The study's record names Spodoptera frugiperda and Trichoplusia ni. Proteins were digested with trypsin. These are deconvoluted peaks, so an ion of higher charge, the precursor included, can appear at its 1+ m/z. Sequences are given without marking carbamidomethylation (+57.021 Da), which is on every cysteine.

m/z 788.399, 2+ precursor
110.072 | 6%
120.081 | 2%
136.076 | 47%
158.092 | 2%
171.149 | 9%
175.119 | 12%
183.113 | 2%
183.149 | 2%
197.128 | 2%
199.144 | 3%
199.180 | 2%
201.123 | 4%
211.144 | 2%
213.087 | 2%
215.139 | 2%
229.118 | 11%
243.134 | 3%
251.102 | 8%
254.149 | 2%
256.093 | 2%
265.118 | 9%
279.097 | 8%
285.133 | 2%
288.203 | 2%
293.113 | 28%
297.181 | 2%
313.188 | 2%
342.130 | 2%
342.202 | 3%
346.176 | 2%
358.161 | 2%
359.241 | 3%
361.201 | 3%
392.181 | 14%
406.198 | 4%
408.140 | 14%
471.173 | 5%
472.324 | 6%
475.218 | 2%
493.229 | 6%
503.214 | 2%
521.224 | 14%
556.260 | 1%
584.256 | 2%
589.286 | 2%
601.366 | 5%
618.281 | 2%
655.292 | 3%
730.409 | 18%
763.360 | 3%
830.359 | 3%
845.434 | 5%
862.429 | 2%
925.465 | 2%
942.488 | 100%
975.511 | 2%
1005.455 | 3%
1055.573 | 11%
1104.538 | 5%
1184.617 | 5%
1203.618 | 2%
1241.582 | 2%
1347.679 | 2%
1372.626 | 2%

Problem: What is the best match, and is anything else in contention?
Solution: LDYEIPDEEIALR (confidence 99%)

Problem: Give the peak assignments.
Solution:
136.076  Y immonium
158.092  y1-NH3
175.119  y1
183.149  internal IP-CO
201.123  a2
211.144  internal IP
213.087  internal PD
215.139  internal EI-CO
229.118  b2
243.134  internal EI
251.102  internal DY-CO
265.118  internal YE-CO
279.097  internal DY
288.203  y2
293.113  internal YE
342.130  internal PDE
359.241  y3
392.181  b3
406.198  internal YEI
408.140  internal DYE
471.173  internal PDEE
472.324  y4
493.229  a4
503.214  b4-H2O
521.224  b4
584.256  internal PDEEI
601.366  y5
655.292  internal PDEEIA
730.409  y6
845.434  y7
925.465  y8-NH3
942.488  y8
1055.573  y9
1184.617  y10
1347.679  y11

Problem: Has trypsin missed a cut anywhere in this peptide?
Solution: No site was missed.

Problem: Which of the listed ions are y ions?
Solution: y1, y2, y3, y4, y5, y6, y7, y8, y9, y10 and y11.

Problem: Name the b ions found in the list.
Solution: b2, b3 and b4.